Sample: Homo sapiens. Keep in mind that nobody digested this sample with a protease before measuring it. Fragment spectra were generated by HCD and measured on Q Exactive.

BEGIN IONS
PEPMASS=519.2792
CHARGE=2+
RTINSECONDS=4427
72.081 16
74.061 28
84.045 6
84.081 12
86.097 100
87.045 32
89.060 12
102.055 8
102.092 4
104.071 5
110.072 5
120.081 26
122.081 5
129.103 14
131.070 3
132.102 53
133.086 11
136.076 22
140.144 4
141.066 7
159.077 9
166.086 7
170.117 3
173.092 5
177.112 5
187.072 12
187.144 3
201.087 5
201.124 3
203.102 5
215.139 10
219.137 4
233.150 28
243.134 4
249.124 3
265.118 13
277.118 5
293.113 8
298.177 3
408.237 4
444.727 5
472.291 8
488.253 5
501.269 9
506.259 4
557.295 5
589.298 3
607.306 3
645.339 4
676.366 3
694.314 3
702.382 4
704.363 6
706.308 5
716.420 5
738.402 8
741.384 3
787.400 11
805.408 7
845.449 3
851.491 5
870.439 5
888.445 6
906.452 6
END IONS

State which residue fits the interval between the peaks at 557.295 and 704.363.
The residue mass of phenylalanine (F) is 147.068, which matches the gap of 147.068.

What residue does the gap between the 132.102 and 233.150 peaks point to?
Subtraction gives 101.048, which matches the residue mass of threonine (T) (101.048).

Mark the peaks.
132.10 [y1+ +L]; 233.15 [y2+ +T]; 738.40 [y6+]; 851.49 [y7+ +I]; 187.07 [b2+ +AD]; 557.30 [b5+ +IKE]; 704.36 [b6+ +F]; 805.41 [b7+ +T]; 906.45 [b8+ +T]; 215.14 [y2-H2O+]; 787.40 [b7-H2O+]; 888.45 [b8-H2O+]; 444.73 [b8-H2O++]; 159.08 [a2+]; 676.37 [a6+]; 203.10 [TT internal]; 249.12 [FT internal]; 277.12 [EF internal]; 506.26 [KEFT internal]; 74.06 [T immonium]; 84.05 [E-H2O immonium]; 84.08 [K-NH3 immonium]; 86.10 [L/I immonium]; 102.06 [E immonium]; 120.08 [F immonium]

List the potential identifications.
ADIKEFTTL
P(correct): 99%

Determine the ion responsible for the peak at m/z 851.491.
At m/z 851.491: y7+, corresponding to the last 7 residues (IKEFTTL), charge 1+.

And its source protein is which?
SKA complex subunit 1 (SKA1, Q96BD8), residues 214 to 222.